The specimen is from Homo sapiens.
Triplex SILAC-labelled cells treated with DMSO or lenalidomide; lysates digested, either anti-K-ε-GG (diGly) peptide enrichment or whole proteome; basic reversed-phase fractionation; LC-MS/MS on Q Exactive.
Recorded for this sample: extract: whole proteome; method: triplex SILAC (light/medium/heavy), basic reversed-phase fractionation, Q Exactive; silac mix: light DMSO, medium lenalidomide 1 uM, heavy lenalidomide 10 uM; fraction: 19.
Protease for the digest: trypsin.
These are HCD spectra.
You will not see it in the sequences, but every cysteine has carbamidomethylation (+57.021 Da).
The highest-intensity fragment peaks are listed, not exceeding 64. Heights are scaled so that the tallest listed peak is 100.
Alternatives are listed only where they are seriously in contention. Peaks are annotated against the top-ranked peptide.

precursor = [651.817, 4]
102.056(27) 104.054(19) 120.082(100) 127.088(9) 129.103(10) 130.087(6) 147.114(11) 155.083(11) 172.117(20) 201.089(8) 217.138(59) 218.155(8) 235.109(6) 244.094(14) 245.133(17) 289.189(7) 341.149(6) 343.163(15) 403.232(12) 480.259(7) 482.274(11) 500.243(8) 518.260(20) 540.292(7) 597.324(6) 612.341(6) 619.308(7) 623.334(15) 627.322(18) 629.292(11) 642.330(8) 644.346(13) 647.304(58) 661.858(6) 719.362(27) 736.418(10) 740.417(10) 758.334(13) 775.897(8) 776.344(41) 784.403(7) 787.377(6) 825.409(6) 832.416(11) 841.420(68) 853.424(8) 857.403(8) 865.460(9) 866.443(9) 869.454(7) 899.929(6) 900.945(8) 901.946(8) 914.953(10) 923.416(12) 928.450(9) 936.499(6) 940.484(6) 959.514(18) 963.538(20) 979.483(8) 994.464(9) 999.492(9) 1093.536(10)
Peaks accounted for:
ion	m/z
y(1) +K	147.114
y(3) +AA	289.189
y(4) +N	403.232
y(5) +D	518.260
y(6) +E	647.304
y(7) +E	776.344
y(8) +F	923.416
y(21)(3+)	787.377
b(2) +ML	245.133
b(11)(2+)	612.341
b(15)(2+)	841.420
b(16)(2+) +F	914.953
b(17)(2+) +E	979.483
y(1)-18	129.103
y(1)-17	130.087
y(6)-18	629.292
y(7)-18	758.334
b(15)-18(2+)	832.416
a(2)	217.138
immonium E	102.056
immonium M	104.054
immonium F	120.082
Candidate peptides: {"MLTSGVVHRLEVDEDFEEDNAAK": "strong"}
Modified residues: none
Share of listed intensity explained: 56%
Protein match: Pre-mRNA-splicing factor ATP-dependent RNA helicase PRP16 (DHX38, Q92620)
Species: Homo sapiens